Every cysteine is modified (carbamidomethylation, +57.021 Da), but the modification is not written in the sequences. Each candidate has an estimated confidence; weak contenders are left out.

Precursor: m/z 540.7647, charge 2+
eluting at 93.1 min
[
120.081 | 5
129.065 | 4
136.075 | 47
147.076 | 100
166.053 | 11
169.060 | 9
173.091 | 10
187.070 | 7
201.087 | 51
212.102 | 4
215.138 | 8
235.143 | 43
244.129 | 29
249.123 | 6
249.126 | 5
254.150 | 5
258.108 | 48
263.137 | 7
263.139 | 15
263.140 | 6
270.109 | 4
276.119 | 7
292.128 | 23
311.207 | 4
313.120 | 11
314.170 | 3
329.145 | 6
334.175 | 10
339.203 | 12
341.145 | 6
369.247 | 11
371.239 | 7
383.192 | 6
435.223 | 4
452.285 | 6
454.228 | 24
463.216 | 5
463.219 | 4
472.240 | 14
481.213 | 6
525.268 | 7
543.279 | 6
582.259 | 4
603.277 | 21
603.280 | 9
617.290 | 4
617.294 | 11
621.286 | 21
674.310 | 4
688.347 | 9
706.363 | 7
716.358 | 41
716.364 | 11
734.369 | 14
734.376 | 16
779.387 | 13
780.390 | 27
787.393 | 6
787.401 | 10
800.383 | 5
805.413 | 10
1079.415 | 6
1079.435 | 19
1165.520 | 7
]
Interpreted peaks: y2-18 129.065 | imm(Y) 136.075 | y2 147.076 | int(EG-18) 169.060 | int(AE-28) 173.091 | int(EG) 187.070 | int(AE) 201.087 | int(TL) 215.138 | a2 235.143 | y3-18 258.108 | b2 263.139 | y3 276.119 | int(LAE) 314.170 | y4-18 329.145 | b3 334.175 | a4 435.223 | b4 463.219 | y6-18 543.279 | b6-18 603.277 | b6 621.286 | b7-18 716.364 | b7 734.369 | b8-18 787.401 | y9-18 800.383 | b8 805.413
Top candidate: YVAEGTLAEGA, confident, 99%
Modified residues: none
Molecular formula: C47H73N11O18
Share of listed intensity explained: 54%
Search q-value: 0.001
Termini: one end was not made by the enzyme

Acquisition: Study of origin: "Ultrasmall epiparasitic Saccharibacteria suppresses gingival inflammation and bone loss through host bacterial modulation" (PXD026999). The material is from Schaalia odontolytica. Conditions of this sample: material: cell wall; medium: brain heart infusion (BHI) broth; time: 24 h growth; extract: mutanolysin-released cell wall proteins. Digestion of the proteins employed trypsin. Instrument used: Orbitrap Fusion.